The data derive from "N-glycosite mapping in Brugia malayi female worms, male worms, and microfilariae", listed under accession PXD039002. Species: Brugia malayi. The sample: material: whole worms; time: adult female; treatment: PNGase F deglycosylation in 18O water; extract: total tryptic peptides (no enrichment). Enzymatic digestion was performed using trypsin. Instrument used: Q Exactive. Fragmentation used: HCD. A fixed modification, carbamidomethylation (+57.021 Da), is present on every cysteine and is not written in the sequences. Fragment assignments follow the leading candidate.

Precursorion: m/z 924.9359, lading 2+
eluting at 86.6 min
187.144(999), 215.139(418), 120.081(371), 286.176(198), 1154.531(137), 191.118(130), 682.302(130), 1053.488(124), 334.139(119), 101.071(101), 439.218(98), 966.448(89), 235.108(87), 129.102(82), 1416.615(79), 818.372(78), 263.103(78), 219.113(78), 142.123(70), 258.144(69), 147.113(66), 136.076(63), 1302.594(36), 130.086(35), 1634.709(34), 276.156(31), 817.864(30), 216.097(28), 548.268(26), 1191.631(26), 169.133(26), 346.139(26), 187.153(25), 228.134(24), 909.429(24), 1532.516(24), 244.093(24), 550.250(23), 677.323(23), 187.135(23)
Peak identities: 147.113 [y1 +K], 276.156 [y2 +E], 439.218 [y3 +Y], 682.302 [y5 +NE], 909.429 [y7 +NI], 966.448 [y8 +G], 1053.488 [y9 +S], 1154.531 [y10 +T], 1416.615 [y12 +DF], 817.864 [y14²⁺ +AF], 215.139 [b2 +TI], 286.176 [b3 +A], 548.268 [b5 +FD], 129.102 [y1-H2O], 130.086 [y1-NH3], 258.144 [y2-H2O], 550.250 [y4-H2O], 677.323 [b6-H2O], 187.144 [a2], 191.118 [int(AF-CO)], 216.097 [int(NE-CO)], 219.113 [int(AF)], 228.134 [int(NI)], 235.108 [int(FD-CO)], 244.093 [int(NE)], 263.103 [int(FD)], 334.139 [int(AFD)], 120.081 [imm F], 136.076 [imm Y]
Proposed peptides:
1. TIAFDFTSGNINEYEK (99%)
Calculated monoisotopic mass: 1847.8578 Da
Precursor error: -0.3 ppm
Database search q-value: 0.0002
From protein: Bm2004 (Bm2004, A0A0H5SPE4)
Protein positions: 101-116
Residues the ladder does not order: T1-I2, N10-I11, N12-E13